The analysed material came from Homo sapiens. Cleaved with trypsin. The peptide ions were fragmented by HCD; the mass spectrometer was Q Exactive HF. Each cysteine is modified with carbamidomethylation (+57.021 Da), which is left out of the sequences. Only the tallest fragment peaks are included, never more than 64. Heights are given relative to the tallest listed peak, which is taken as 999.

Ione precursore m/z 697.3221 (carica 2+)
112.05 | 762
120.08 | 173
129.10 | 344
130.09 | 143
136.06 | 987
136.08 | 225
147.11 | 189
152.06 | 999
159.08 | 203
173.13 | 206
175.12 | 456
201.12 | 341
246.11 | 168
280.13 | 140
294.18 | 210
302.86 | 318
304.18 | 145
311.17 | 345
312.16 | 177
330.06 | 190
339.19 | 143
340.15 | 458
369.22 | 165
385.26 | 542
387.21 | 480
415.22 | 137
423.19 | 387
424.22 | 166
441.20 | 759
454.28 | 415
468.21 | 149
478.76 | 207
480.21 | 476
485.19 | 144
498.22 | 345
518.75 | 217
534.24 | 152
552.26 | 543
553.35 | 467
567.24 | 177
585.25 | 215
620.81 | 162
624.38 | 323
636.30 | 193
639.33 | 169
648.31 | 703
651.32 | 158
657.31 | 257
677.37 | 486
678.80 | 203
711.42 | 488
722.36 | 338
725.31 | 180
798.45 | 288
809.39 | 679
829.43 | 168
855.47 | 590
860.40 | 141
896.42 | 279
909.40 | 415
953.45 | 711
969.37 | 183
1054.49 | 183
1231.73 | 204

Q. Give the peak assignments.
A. 175.12 [y1]; 385.26 [y3]; 552.26 [y4]; 651.32 [y5]; 722.36 [y6]; 809.39 [y7]; 896.42 [y8]; 953.45 [y9]; 1054.49 [y10]; 340.15 [b3]; 441.20 [b4]; 498.22 [b5]; 585.25 [b6]; 454.28 [y4-98]; 534.24 [y4-18]; 553.35 [y5-98]; 624.38 [y6-98]; 711.42 [y7-98]; 798.45 [y8-98]; 855.47 [y9-98]; 478.76 [y10-98(2+)]; 518.75 [y10-18(2+)]; 423.19 [b4-18]; 480.21 [b5-18]; 567.24 [b6-18]; 725.31 [b8-18]; 312.16 [a3]; 159.08 [internal TG]; 173.13 [internal VT-28]; 201.12 [internal VT]; 246.11 [internal TGS]

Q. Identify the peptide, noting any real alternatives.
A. (pyro)-QEVTGSSAVS(ph)PIR
Confidence in the match: 99%

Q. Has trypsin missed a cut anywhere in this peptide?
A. None present.

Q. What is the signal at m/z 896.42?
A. The peak at m/z 896.42 is assigned to y8, which represents the last 8 residues (SSAVSPIR), charge 1+.

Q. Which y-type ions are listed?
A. y1, y3, y4, y5, y6, y7, y8, y9 and y10.

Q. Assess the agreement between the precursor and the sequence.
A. The calculated m/z is 697.3216, so the error is +0.7 ppm.